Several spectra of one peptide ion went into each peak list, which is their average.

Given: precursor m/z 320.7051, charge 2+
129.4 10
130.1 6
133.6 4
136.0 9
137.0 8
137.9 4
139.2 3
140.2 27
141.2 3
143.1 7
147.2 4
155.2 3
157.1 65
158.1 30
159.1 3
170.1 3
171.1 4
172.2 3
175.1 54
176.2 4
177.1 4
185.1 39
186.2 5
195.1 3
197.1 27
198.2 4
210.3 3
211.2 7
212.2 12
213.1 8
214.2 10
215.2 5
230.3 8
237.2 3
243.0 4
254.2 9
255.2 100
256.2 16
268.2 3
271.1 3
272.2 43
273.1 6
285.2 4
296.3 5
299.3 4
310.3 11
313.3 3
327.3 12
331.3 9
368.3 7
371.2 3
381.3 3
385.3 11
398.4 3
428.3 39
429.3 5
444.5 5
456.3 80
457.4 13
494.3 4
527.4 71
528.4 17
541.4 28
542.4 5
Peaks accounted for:
215.2 → y2
385.3 → y4
456.3 → y5
527.4 → y6
185.1 → b2
197.1 → y2-H2O
268.2 → y3-H2O
157.1 → a2
327.3 → a4
457.4 → y5+i
528.4 → y6+i
Top candidate: LAAVAPV
Estimated confidence: 80%
Next best: something else - 20%

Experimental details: Source species: Zea mays. The data were collected using HCD fragmentation. Fragment tolerance: 0.5 m/z.